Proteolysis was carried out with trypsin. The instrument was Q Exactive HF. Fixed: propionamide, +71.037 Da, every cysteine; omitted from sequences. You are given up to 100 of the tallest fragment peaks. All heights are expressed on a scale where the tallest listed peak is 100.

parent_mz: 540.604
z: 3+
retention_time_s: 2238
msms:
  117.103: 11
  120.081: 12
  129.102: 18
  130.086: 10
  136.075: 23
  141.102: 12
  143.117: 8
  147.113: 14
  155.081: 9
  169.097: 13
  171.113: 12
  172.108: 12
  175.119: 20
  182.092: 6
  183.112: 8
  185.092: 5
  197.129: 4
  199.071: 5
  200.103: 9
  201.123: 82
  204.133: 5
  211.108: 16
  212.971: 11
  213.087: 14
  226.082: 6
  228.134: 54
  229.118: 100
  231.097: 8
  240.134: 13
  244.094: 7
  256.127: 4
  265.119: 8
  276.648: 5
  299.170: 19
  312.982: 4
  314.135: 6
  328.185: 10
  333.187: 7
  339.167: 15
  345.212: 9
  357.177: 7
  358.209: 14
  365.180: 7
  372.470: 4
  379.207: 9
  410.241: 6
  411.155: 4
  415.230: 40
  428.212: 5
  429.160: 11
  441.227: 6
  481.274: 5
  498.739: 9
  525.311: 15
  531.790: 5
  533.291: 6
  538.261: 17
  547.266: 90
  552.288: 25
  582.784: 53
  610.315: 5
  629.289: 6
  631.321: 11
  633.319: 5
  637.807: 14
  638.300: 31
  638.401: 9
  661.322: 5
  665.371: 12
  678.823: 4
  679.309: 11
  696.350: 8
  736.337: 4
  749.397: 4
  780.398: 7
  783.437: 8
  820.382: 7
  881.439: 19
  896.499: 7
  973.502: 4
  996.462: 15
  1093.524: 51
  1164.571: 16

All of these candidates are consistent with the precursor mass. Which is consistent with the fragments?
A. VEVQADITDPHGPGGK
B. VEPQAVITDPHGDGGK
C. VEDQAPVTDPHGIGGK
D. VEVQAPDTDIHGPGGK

Pick D, VEVQAPDTDIHGPGGK. Ion matches (b and y): 13 for A, 6 for B, 9 for C and 20 for D.

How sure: 99%
Assigned peaks:
m/z 147.113: y_1
m/z 204.133: y_2
m/z 358.209: y_4
m/z 415.230: y_5
m/z 552.288: y_6
m/z 276.648: y_6 2+
m/z 665.371: y_7
m/z 333.187: y_7 2+
m/z 780.398: y_8
m/z 881.439: y_9
m/z 441.227: y_9 2+
m/z 996.462: y_10
m/z 498.739: y_10 2+
m/z 1093.524: y_11
m/z 547.266: y_11 2+
m/z 1164.571: y_12
m/z 582.784: y_12 2+
m/z 696.350: y_14 2+
m/z 229.118: b_2
m/z 328.185: b_3
m/z 129.102: y_1-H2O
m/z 130.086: y_1-NH3
m/z 538.261: y_11-H2O 2+
m/z 637.807: y_13-H2O 2+
m/z 638.300: y_13-NH3 2+
m/z 211.108: b_2-H2O
m/z 201.123: a_2
m/z 141.102: int(AP-CO)
m/z 155.081: int(GP)
m/z 169.097: int(AP)
m/z 172.108: int(QA-CO)
m/z 185.092: int(PD-CO)
m/z 200.103: int(QA)
m/z 213.087: int(PD)
m/z 228.134: int(VQ)
m/z 299.170: int(VQA)
m/z 314.135: int(PDT)
m/z 339.167: int(EVQ-H2O)
m/z 357.177: int(EVQ)
m/z 428.212: int(EVQA)
m/z 429.160: int(PDTD)